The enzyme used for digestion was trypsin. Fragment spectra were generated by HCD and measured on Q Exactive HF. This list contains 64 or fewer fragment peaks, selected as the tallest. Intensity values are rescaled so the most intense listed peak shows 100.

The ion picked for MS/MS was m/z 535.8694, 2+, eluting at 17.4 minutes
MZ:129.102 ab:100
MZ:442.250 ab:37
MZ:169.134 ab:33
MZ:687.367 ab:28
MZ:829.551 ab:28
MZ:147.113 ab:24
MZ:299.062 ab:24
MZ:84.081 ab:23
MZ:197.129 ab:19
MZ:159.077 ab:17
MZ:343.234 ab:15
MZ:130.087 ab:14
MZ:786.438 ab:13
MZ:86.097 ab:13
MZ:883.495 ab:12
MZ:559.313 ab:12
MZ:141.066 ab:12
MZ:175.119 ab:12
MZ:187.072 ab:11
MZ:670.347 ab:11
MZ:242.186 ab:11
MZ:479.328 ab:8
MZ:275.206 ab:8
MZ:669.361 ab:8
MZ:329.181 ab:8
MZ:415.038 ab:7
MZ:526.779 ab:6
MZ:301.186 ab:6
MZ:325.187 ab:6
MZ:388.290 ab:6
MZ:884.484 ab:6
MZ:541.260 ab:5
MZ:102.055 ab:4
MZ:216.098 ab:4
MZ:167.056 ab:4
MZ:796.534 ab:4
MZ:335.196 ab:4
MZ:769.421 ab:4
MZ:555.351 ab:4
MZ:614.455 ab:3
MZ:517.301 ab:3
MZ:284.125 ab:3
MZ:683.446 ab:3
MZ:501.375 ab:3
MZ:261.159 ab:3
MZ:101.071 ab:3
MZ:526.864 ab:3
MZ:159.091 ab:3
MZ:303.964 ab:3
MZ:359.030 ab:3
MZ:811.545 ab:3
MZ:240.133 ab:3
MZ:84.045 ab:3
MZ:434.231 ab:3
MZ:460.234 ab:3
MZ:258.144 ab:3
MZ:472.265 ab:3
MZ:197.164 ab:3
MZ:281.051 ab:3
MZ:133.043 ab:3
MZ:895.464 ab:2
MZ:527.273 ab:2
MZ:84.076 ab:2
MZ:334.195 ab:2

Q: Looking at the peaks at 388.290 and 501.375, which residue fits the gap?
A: The gap is 113.085, which matches leucine or isoleucine (L/I), residue mass 113.084.

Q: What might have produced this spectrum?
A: LKSQILLKK
Assignment confidence: near certain
Not ruled out: none found

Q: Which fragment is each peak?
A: y1-18 at 129.102; y7 at 829.551; y1 at 147.113; immonium K-17 at 84.081; y1-17 at 130.087; immonium L/I at 86.097; b2 at 242.186; y8(2+) at 479.328; y2 at 275.206; internal SQI at 329.181; y3 at 388.290; b7 at 796.534; y5 at 614.455; b6 at 683.446; y4 at 501.375; immonium Q at 101.071; precursor-18(2+) at 526.864; y7-18 at 811.545; immonium Q-17 at 84.045
Probable co-eluting peptide: GEPVQSEPVK [z=2] - b2 at 187.072; b3 at 284.125; y3 at 343.234; y6 at 687.367; y7 at 786.438